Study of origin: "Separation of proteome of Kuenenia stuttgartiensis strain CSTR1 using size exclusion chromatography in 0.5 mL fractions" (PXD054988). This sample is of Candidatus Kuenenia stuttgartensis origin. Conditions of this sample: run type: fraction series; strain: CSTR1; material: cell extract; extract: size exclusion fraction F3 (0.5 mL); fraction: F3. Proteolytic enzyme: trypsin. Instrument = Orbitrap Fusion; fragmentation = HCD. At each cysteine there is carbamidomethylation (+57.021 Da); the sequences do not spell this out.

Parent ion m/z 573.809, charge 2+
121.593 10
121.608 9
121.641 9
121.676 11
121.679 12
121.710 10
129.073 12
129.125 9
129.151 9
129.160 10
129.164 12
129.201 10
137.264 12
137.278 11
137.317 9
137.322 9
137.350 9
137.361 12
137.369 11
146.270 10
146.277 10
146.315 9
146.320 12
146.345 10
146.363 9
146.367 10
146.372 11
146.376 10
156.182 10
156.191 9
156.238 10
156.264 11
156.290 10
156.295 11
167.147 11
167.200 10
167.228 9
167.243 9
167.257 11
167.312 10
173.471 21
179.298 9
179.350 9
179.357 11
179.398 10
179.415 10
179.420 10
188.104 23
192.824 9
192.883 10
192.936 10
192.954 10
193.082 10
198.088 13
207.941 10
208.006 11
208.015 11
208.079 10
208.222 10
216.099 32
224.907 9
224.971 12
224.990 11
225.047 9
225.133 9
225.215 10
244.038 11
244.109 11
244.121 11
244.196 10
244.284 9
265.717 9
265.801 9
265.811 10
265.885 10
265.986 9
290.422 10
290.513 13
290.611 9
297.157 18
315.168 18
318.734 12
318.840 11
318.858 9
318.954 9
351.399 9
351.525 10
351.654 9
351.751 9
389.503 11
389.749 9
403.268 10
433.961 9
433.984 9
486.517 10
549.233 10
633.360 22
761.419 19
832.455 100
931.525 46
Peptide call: NTVAQTEAGKK
Chance of being right: 99%
Lower-ranked matches: nothing close
Modified residues: none; Elemental formula: C47H83N15O18; Theoretical neutral mass: 1145.6041 Da; Matched intensity: 25%; Backbone bonds with an ion: 5 of 10; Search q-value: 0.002; Order taken from the database: N1-T2, T6-E7, A8-K11
Peak assignments:
403.27  y4
633.36  y6 +TE
761.42  y7 +Q
832.46  y8 +A
931.53  y9 +V
216.10  b2 +NT
315.17  b3 +V
198.09  b2-H2O
297.16  b3-H2O
188.10  a2